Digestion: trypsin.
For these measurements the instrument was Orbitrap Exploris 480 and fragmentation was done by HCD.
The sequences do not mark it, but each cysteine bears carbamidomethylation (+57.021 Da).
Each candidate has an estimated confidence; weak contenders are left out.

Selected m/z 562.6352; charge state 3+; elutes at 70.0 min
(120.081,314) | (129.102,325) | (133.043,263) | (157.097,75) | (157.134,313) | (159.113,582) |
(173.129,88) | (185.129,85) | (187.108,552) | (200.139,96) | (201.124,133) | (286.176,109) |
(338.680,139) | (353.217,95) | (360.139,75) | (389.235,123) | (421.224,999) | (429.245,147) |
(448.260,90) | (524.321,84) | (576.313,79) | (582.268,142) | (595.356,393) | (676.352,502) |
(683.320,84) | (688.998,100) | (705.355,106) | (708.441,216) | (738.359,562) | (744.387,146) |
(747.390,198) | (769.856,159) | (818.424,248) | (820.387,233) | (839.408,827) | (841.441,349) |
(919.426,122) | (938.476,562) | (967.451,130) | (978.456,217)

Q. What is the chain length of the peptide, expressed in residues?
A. It has 16 residues.

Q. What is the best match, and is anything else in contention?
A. NKPIAAICAAPMMLGK, 0.99

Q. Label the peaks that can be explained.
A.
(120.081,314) unassigned | (129.102,325) y1-H2O | (133.043,263) imm. C(cam) | (157.097,75) unassigned | (157.134,313) unassigned | (159.113,582) y3^2 |
(173.129,88) unassigned | (185.129,85) unassigned | (187.108,552) y2-NH3 | (200.139,96) unassigned | (201.124,133) unassigned | (286.176,109) unassigned |
(338.680,139) y6^2 | (353.217,95) PIAA internal | (360.139,75) PMM internal | (389.235,123) unassigned | (421.224,999) unassigned | (429.245,147) unassigned |
(448.260,90) y4 | (524.321,84) b5 | (576.313,79) unassigned | (582.268,142) unassigned | (595.356,393) b6 | (676.352,502) y6 |
(683.320,84) unassigned | (688.998,100) unassigned | (705.355,106) unassigned | (708.441,216) b7 | (738.359,562) unassigned | (744.387,146) unassigned |
(747.390,198) y7 | (769.856,159) unassigned | (818.424,248) y8 | (820.387,233) unassigned | (839.408,827) unassigned | (841.441,349) unassigned |
(919.426,122) unassigned | (938.476,562) unassigned | (967.451,130) unassigned | (978.456,217) y9
Looks chimeric with: SVVTGVEMFR, charge 2, m/z 562.79; its peaks: b3 = 286.176, y4 = 582.268, y6 = 738.359, y7 = 839.408, y8 = 938.476